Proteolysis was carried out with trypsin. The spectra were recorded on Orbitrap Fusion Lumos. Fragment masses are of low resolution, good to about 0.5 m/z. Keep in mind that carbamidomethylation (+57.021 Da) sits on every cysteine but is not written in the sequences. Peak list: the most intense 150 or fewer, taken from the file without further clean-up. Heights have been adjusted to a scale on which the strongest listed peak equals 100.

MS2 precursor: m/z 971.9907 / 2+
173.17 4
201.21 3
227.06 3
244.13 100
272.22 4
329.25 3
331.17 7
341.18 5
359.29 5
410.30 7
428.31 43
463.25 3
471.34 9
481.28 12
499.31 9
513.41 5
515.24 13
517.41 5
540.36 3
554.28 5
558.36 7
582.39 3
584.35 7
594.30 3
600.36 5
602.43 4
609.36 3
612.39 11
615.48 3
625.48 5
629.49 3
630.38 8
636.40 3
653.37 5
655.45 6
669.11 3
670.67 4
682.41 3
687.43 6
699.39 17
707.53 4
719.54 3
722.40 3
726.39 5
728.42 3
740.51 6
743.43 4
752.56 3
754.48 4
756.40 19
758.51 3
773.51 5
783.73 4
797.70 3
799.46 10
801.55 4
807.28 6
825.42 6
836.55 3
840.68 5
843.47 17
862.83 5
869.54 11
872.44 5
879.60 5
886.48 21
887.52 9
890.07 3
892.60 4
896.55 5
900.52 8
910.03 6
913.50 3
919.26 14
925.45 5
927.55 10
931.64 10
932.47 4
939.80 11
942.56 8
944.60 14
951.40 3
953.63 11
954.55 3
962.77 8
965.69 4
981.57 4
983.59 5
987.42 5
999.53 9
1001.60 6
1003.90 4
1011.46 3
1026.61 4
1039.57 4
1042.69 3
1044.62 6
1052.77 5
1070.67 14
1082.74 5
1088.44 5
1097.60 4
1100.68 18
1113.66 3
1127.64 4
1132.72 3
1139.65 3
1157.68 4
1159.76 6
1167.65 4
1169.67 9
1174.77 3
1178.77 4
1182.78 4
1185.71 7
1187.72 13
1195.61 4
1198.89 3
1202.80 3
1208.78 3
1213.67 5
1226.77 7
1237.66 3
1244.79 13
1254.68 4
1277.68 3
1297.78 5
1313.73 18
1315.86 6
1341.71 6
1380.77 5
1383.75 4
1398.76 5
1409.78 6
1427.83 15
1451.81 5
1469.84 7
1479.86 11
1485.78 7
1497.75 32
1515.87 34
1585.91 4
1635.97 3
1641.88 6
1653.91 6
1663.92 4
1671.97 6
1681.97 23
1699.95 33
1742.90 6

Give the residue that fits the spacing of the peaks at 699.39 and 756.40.
Peak-to-peak difference 57.01; matches glycine (G), residue mass 57.02.

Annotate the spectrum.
[(173.17, "a2+"), (201.21, "b2+"), (244.13, "y2+"), (331.17, "y3+"), (341.18, "b4-H2O+"), (359.29, "b4+"), (410.30, "y4-H2O+"), (428.31, "y4+"), (499.31, "b6-H2O+"), (515.24, "y5+"), (517.41, "b6+"), (584.35, "y6-H2O+"), (612.39, "b7-H2O+"), (630.38, "b7+"), (682.41, "y7-NH3+"), (699.39, "y7+"), (740.51, "b8-H2O+"), (756.40, "y8+"), (758.51, "b8+"), (825.42, "y9-H2O+"), (843.47, "y9+"), (869.54, "b9-H2O+"), (927.55, "b10-NH3+"), (942.56, "y10+"), (944.60, "b10+"), (981.57, "y11-H2O+"), (983.59, "b11-H2O+"), (999.53, "y11+"), (1001.60, "b11+"), (1039.57, "y12-NH3+"), (1082.74, "b12-H2O+"), (1100.68, "b12+"), (1159.76, "a13+"), (1167.65, "y13-H2O+"), (1169.67, "b13-H2O+"), (1185.71, "y13+"), (1187.72, "b13+"), (1226.77, "b14-H2O+"), (1244.79, "b14+"), (1313.73, "y14+"), (1341.71, "b15+"), (1409.78, "y15-NH3+"), (1479.86, "y16-H2O+"), (1497.75, "y16+"), (1515.87, "b17+"), (1641.88, "y18+"), (1671.97, "a19+"), (1681.97, "b19-H2O+"), (1699.95, "b19+"), (1742.90, "y19+")]

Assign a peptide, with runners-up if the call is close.
SITGSALKEGGVSGPSSPSPQ
Probability: 0.99
Lower-ranked matches: nothing close

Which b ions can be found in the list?
b2, b4, b6, b7, b8, b10, b11, b12, b13, b14, b15, b17 and b19.

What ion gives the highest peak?
The ion y2+ gives the peak at m/z 244.13; it corresponds to the last 2 residues (PQ), charge 1+.